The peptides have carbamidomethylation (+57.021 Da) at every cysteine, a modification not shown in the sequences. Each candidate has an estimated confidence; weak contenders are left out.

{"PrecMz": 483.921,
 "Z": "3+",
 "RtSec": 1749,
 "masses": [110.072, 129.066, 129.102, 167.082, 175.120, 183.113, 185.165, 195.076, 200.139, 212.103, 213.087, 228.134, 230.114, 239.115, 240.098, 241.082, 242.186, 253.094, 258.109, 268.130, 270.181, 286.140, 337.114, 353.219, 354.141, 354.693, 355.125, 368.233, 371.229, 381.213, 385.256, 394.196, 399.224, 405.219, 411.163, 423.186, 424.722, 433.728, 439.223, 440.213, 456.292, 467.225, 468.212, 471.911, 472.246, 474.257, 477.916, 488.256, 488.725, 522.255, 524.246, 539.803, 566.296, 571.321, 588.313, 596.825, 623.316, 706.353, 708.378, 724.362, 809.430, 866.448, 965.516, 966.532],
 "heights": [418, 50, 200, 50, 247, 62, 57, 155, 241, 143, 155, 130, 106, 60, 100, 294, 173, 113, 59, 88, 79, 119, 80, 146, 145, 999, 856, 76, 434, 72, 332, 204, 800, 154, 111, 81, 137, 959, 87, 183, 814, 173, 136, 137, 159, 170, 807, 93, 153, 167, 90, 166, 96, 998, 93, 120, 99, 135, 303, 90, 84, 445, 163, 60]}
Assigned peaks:
- immonium H, 110.07
- y1, 175.12
- internal-NL-CO, 200.14
- internal-NL, 228.13
- a2, 230.11
- internal-TH, 239.12
- b2-H2O, 240.10
- b2-NH3, 241.08
- internal-HD, 253.09
- b2, 258.11
- internal-LVG, 270.18
- b3-H2O, 354.14
- y6²⁺, 354.69
- b3-NH3, 355.13
- y3-NH3, 368.23
- internal-LVGT, 371.23
- y3, 385.26
- y7²⁺, 405.22
- internal-GTHD, 411.16
- y8-H2O²⁺, 424.72
- y8²⁺, 433.73
- y4, 456.29
- b4-H2O, 467.23
- b4-NH3, 468.21
- y9-H2O²⁺, 474.26
- parent-H2O³⁺, 477.92
- b9-H2O²⁺, 488.73
- b10-H2O²⁺, 524.25
- y10²⁺, 539.80
- b5-H2O, 566.30
- y5, 571.32
- y11-NH3²⁺, 588.31
- y11²⁺, 596.83
- b6-H2O, 623.32
- y6, 708.38
- b7-H2O, 724.36
- y7, 809.43
- y8, 866.45
- y9, 965.52
Top hit: QENLVGTHDAPIR (99%)
Mods: none; Calculated monoisotopic mass: 1448.7372 Da; Matched intensity: 75%; Cleavages seen: 10 of 12; Source protein: Mitotic checkpoint protein BUB3 (BUB3, O43684); Taxon: Homo sapiens; Neutral mass: 1448.741 Da; Residues whose order the peaks leave open: Q1-E2, P11-I12

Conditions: Organism of origin: Homo sapiens. Fragmentation by HCD.